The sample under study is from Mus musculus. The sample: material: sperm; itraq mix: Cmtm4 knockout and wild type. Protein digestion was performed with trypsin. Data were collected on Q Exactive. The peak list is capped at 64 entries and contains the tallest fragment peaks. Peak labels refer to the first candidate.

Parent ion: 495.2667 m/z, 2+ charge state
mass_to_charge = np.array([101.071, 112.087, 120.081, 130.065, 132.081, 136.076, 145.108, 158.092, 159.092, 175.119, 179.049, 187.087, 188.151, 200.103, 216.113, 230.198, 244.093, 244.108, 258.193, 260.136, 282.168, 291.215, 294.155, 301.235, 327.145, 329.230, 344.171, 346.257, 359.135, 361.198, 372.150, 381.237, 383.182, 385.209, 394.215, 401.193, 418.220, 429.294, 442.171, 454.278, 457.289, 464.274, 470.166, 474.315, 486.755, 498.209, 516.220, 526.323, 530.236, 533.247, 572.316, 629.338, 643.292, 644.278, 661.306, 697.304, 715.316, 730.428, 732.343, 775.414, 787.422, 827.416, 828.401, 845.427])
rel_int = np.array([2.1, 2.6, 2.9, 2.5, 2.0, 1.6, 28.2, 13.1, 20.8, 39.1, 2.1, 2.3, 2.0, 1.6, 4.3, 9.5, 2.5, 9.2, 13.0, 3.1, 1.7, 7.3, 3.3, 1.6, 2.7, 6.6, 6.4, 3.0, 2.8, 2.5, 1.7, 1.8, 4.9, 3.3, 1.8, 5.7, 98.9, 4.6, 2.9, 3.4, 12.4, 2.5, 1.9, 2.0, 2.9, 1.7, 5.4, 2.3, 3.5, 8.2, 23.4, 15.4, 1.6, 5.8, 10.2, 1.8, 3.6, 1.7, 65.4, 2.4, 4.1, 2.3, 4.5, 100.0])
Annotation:
y1 +R	175.119
y2 +W	361.198
y3 +G	418.220
y4 +D	533.247
y5 +Q	661.306
y6 +A	732.343
b1 +[iTRAQ4plex]-L	258.193
b2 +A	329.230
b3 +Q	457.289
b4 +D	572.316
b5 +G	629.338
y1-NH3	158.092
y2-NH3	344.171
y3-NH3	401.193
y4-NH3	516.220
y5-H2O	643.292
y5-NH3	644.278
y6-NH3	715.316
a1	230.198
a2	301.235
a3	429.294
precursor-NH3^2+	486.755
int. AQ	200.103
int. GW-CO	216.113
int. QD	244.093
int. GW	244.108
int. DGW	359.135
int. AQDG	372.150
immonium Q	101.071
immonium R-NH3	112.087
immonium W	159.092
tag ion	145.108
Proposed sequence: [iTRAQ4plex]-LAQDGWR, very strong
Modified residues: an iTRAQ 4-plex tag on the N-terminus | Elemental formula: C41[13C]3H68N13[15N]O12 | Precursor error: -2.4 ppm | Bond coverage: 6 of 6